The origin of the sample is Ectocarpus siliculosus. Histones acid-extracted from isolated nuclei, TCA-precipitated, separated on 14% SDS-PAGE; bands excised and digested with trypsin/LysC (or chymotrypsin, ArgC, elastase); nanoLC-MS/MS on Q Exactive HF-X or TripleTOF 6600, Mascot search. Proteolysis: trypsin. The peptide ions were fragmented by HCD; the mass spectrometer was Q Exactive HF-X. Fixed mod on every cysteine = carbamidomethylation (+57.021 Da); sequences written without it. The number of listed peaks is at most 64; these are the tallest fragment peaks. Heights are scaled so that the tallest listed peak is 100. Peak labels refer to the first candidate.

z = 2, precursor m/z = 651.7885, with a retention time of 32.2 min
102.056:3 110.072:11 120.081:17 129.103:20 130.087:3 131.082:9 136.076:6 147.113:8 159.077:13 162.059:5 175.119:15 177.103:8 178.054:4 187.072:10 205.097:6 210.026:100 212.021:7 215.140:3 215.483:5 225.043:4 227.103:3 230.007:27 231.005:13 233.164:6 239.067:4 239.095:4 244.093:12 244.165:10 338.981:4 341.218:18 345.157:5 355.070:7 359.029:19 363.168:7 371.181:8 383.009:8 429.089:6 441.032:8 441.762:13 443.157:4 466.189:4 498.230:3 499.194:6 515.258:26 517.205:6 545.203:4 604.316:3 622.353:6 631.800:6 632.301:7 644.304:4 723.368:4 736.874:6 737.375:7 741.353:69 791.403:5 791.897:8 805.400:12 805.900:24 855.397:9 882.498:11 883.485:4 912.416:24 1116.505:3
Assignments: 102.056 = imm E, 120.081 = imm F, 159.077 = a2, 175.119 = y1, 187.072 = b2, 244.093 = b3, 371.181 = y6 2+, 498.230 = y4-NH3, 515.258 = y4, 545.203 = b6-NH3, 644.304 = y5, 741.353 = y6, 855.397 = y7, 912.416 = y8, 1116.505 = y10
Candidate: GEGFGNPEPNER
Assignment confidence: 99%
Calculated monoisotopic mass: 1301.5636 Da
Precursor mass error: -0.9 ppm
Bond coverage: 8 of 11
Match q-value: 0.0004
Protein match: MsrB domain-containing protein (Esi_0515_0006, D7G3N8)
Species: Ectocarpus siliculosus
Neutral mass: 1301.562 Da